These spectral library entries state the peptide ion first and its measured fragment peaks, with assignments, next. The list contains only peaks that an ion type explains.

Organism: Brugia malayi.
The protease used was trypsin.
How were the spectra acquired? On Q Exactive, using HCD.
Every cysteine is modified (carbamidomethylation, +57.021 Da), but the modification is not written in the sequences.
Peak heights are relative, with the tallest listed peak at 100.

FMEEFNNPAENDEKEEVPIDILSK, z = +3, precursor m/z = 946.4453
1280.1080   25.67 [y22²⁺]
1216.0791   17.80 [y21²⁺ 13C]
1215.5729   9.93 [y21²⁺]
1151.0665   15.73 [y20²⁺]
1077.5282   16.15 [y19²⁺]
1021.0054   17.22 [y18²⁺ 13C]
1020.5049   7.12 [y18²⁺]
963.9877   31.94 [y17²⁺ 13C]
963.4885   23.27 [y17²⁺]
912.3492   7.43 [b7]
895.3278   6.24 [b7-NH3]
884.5368   8.38 [y8]
814.9178   6.25 [y14²⁺]
785.4739   42.52 [y7]
460.3108   11.40 [y4]
439.2527   13.15 [internal EVPI]
408.1578   15.55 [b3]
390.1305   7.09 [internal MEE]
347.2270   10.19 [y3]
326.1698   58.28 [internal EVP]
298.1376   7.32 [internal PAE]
279.1149   23.53 [b2]
262.1176   9.44 [internal FN]
261.0893   11.55 [internal ME]
259.0914   20.58 [internal EE]
251.1203   81.82 [a2]
241.0806   10.70 [internal EE-H2O]
234.1438   27.74 [y2]
229.1172   8.12 [internal EV]
211.1433   9.80 [internal PI]
201.1226   13.04 [internal LS]
183.1487   29.98 [internal PI-CO]
169.0965   12.11 [internal PA]
147.1122   16.31 [y1]
141.1017   12.32 [internal PA-CO]
130.0859   13.90 [y1-NH3]
129.1019   32.99 [y1-H2O]
120.0806   100.00 [immonium F]
104.0529   11.47 [immonium M]
102.0549   12.67 [immonium E]
Posterior probability: 99%

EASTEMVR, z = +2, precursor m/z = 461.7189
722.3456   68.92 [y6]
635.3123   32.59 [y5]
534.2673   75.70 [y4]
516.2550   5.88 [y4-H2O]
405.2256   100.00 [y3]
318.1600   7.06 [y5²⁺]
274.1853   28.51 [y2]
257.1593   6.53 [y2-NH3]
201.0862   11.91 [b2]
183.0752   42.84 [b2-H2O]
175.1178   72.31 [y1]
173.0910   57.13 [a2]
102.0547   11.70 [a1]
Posterior probability: 99%

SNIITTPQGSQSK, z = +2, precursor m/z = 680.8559
1046.5448   21.42 [y10]
933.4611   37.06 [y9]
832.4125   16.53 [y8]
731.3651   43.36 [y7]
714.3446   2.65 [y7-NH3]
713.3580   3.35 [y7-H2O]
617.2875   2.71 [y6-NH3]
612.3328   2.97 [b6-H2O]
529.2963   2.28 [b5]
506.2549   9.63 [y5]
498.2285   2.71 [internal PQGSQ]
449.2345   3.62 [y4]
428.2495   4.98 [b4]
370.1709   2.55 [internal PQGS]
362.2019   2.25 [y3]
345.1759   4.90 [y3-NH3]
344.1914   2.84 [y3-H2O]
315.1650   34.91 [b3]
298.1389   2.14 [b3-NH3]
287.1707   7.21 [a3]
283.1388   5.33 [internal PQG]
273.1184   2.19 [internal QGS]
255.1077   2.44 [internal QGS-H2O]
234.1438   5.26 [y2]
227.1747   2.73 [internal II]
226.1177   11.40 [internal PQ]
216.1335   2.42 [y2-H2O]
216.0972   2.60 [internal SQ]
215.1383   7.08 [internal IT]
202.0816   100.00 [b2]
199.1799   5.79 [internal II-CO]
198.1234   3.11 [internal PQ-CO]
198.0868   4.01 [internal SQ-H2O]
197.1279   6.68 [internal IT-H2O]
185.0550   12.32 [b2-NH3]
184.0711   2.71 [b2-H2O]
174.0868   7.24 [a2]
147.1124   8.47 [y1]
130.0860   8.13 [y1-NH3]
129.1020   13.35 [y1-H2O]
101.0710   6.37 [immonium Q]
Posterior probability: 99%